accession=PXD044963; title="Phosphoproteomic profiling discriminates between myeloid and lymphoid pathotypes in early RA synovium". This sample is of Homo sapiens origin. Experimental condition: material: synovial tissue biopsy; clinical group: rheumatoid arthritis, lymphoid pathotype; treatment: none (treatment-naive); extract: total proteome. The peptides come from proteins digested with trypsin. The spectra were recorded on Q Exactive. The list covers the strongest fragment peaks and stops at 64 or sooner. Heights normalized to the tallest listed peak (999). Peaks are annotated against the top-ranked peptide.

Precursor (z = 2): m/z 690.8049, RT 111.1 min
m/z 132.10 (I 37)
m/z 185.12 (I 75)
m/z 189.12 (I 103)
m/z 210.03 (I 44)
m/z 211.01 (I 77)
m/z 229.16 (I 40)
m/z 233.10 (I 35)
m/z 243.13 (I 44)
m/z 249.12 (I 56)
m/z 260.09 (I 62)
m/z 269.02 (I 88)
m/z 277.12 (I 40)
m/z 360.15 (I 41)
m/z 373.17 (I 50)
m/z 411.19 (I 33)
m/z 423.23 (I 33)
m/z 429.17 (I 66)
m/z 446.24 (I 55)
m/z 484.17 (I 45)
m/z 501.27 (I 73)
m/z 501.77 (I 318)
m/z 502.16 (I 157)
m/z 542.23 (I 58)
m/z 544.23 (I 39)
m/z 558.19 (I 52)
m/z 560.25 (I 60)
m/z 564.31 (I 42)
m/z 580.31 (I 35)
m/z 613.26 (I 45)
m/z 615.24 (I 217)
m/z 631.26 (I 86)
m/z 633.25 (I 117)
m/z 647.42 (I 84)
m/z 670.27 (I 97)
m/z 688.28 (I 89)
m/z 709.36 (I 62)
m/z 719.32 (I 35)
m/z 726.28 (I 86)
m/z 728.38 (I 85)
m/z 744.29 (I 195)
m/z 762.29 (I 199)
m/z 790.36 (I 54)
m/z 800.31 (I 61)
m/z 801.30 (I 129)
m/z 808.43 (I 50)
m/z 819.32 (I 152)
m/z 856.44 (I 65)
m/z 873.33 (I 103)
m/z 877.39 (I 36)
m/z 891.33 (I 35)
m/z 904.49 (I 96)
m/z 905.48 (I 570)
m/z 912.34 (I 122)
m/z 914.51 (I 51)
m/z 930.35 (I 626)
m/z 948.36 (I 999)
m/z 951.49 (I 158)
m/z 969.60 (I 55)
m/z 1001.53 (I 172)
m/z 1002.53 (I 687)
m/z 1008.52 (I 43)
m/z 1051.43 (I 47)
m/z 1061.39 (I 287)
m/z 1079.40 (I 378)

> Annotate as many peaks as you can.
y2	189.12
b6	633.25
b7	762.29
b8	891.33
b9	948.36
b10	1079.40
b5-H2O	502.16
b6-H2O	615.24
b7-H2O	744.29
b8-H2O	873.33
b9-H2O	930.35
b10-H2O	1061.39
a2	233.10
int LE	243.13
int SGD	260.09

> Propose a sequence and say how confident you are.
EMSGDLEEGMLAV [confident]

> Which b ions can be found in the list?
b6, b7, b8, b9 and b10.

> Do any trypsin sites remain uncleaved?
None present.

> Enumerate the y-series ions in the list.
y2.